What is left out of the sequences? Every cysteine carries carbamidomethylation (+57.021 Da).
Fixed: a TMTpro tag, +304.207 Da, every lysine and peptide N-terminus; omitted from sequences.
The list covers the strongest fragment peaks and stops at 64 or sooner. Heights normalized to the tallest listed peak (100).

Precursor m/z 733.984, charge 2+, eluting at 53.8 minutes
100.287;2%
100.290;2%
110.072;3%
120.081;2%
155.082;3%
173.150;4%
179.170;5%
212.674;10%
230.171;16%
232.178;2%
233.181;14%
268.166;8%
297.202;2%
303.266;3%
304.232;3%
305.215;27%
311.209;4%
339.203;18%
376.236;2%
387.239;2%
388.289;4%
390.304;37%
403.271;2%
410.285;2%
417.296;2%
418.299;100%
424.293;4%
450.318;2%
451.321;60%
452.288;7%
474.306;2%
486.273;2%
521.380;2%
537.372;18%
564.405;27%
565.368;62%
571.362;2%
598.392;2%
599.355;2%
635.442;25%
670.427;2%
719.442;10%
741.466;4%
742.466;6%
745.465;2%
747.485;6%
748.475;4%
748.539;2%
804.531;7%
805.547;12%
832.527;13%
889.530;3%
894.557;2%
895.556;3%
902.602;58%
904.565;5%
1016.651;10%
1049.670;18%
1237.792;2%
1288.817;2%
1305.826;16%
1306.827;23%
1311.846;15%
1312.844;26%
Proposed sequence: LFPGLAIK - almost certain
PTMs: only the fixed ones; Elemental formula: C59[13C]14H121N11[15N]4O15; Calculated mass: 1465.9518 Da; Bonds covered: 7 of 7; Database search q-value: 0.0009; Taxon: Homo sapiens; Order not fixed by the main ion series: none
Interpreted peaks:
m/z 451.32: y1
m/z 564.41: y2
m/z 635.44: y3
m/z 805.55: y5
m/z 902.60: y6
m/z 1049.67: y7
m/z 418.30: b1
m/z 565.37: b2
m/z 719.44: b4
m/z 832.53: b5
m/z 1016.65: b7
m/z 390.30: a1
m/z 537.37: a2
m/z 804.53: a5
m/z 155.08: int. PG
m/z 268.17: int. PGL
m/z 339.20: int. PGLA
m/z 452.29: int. PGLAI
m/z 120.08: F immonium
m/z 305.22: whole tag

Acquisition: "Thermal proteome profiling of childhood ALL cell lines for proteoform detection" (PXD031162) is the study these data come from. The material is from Homo sapiens. Cells heated 3 min at 8 temperatures (41–63 °C), freeze-thaw lysis, soluble fraction digested with Lys-C/trypsin, TMTpro 16-plex labeled (two cell lines per set), HiRIEF fractionation (pI 3-10), nanoLC C18 on Q Exactive HF, DDA top5 HCD. The proteins underwent trypsin digestion. MS/MS on Q Exactive HF, fragmentation by HCD.